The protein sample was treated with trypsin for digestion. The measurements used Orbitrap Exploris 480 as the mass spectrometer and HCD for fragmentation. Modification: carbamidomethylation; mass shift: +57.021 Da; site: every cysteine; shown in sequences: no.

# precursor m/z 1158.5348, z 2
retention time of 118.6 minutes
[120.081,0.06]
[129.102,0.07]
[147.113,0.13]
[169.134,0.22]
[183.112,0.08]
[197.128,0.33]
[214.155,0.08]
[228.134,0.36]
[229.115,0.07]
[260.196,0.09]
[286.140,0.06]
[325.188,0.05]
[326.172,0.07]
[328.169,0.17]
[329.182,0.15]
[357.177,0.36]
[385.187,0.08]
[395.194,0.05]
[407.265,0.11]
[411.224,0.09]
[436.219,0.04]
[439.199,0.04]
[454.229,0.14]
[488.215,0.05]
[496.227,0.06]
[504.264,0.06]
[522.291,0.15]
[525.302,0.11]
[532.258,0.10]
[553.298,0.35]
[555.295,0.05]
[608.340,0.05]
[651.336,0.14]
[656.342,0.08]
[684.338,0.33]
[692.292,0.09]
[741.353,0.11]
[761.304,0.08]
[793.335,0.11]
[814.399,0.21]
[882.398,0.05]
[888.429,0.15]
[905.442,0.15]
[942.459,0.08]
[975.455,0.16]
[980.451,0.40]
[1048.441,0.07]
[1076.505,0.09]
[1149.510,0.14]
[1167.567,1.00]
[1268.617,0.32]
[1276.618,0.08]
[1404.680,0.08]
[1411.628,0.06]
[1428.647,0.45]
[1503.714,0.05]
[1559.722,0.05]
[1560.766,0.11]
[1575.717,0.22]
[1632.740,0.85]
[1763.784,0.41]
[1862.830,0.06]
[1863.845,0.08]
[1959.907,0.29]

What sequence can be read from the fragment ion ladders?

The neutral mass of the precursor (m/z 1158.5348, 2+) is 2315.055 Da.

With water plus a proton (19.018) as the starting point, the y ladder from the C-terminus reads:
y1 147.113: +128.095 = K
y2 260.196: +113.083 = L/I
y3 407.265: +147.069 = F
y4 522.291: +115.026 = D
y5 651.336: +129.045 = E
y6 814.399: +163.063 = Y
y7 942.459: +128.060 = Q
y9 1167.567: +225.108 = tentatively P + Q, order unknown
y10 1268.617: +101.050 = T
y11 1428.647: +160.030 = C(+57.02)
y12 1575.717: +147.070 = F
y13 1632.740: +57.023 = G
y14 1763.784: +131.044 = M
y16 1959.907: +196.123 = tentatively P + V, order unknown
What is left from the last y ion to MH+: 356.16 = an open gap

Here is the b series, read from the N-terminus and starting from a proton (1.007):
b? 228.134: +227.127 = tentatively A + R, or L/I + N, or Q + V, order unknown
b? 357.177: +129.043 = E
b? 454.229: +97.052 = P
b? 553.298: +99.069 = V
b? 684.338: +131.040 = M
b? 741.353: +57.015 = G
b? 888.429: +147.076 = F
b? 1149.510: +261.081 = tentatively C(+57.02) + T, or M(+15.99) + N, order unknown

Reading, N- to C-terminus: [227.127 Da]EPVMGFCT[225.108 Da]QYEDFLK (unresolved stretches are given as masses). L is written for L/I.

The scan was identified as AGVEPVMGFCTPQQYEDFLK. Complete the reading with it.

AGV accounts for the 227.127 gap (calc. 227.127).
PQ accounts for the 225.108 gap (calc. 225.111).
Whole peptide: calculated 2315.060 Da, measured 2315.055.

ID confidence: 99%
Fragment assignments: F immonium (120.08) | y1-H2O (129.10) | y1 (147.11) | internal PV-CO (169.13) | internal PV (197.13) | b3 (228.13) | y2 (260.20) | internal GVE (286.14) | internal VEP (326.17) | internal PVM (328.17) | a4 (329.18) | b4 (357.18) | y3 (407.27) | b5-H2O (436.22) | b5 (454.23) | y4 (522.29) | a6 (525.30) | internal PVMGF (532.26) | b6 (553.30) | y5 (651.34) | a7 (656.34) | b7 (684.34) | internal PVMGFC (692.29) | b8 (741.35) | y6 (814.40) | y14(2+) (882.40) | b9 (888.43) | y7 (942.46) | y16(2+) (980.45) | b11 (1149.51) | y9 (1167.57) | y10 (1268.62) | y11-NH3 (1411.63) | y11 (1428.65) | y12 (1575.72) | y13 (1632.74) | y14 (1763.78) | y15 (1862.83) | y15 isotope (1863.85) | y16 (1959.91)